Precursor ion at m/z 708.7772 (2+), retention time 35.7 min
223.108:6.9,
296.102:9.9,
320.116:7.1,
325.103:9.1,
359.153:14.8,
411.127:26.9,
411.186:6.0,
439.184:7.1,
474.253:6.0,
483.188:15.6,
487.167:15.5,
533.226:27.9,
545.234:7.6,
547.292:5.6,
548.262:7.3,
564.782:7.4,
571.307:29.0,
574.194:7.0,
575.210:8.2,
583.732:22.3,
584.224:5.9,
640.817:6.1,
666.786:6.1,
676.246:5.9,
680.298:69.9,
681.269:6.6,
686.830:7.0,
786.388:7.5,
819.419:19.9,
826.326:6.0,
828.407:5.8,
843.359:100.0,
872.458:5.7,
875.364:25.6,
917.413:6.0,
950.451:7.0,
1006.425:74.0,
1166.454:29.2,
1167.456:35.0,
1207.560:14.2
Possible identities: {"SYC(+57.02)YYFNEDR": "99%"}
Modifications: carbamidomethylation on C3; Calculated monoisotopic mass: 1415.5452 Da; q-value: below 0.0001; Order taken from the database: S1-Y2, N7-R10
Peak labels: 843.359 = y6, 1006.425 = y7, 680.298 = y5, 1167.456 = y8 13C, 1166.454 = y8, 533.226 = y4, 411.127 = b3, 583.732 = y8++, 575.210 = y8-NH3++, 574.194 = b4, 223.108 = a2, 826.326 = y6-NH3
Apparently also in the isolation window: TEQWSTLPPETK, 2+, precursor 708.85. Ions: 359.153 = b3, 474.253 = y4, 545.234 = b4, 571.307 = y5

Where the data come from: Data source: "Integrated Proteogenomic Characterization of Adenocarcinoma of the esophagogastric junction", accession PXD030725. The sample analysed here came from Homo sapiens. Sample conditions: material: esophagogastric junction tissue. Protein cleavage by trypsin. Source instrument: autoflex.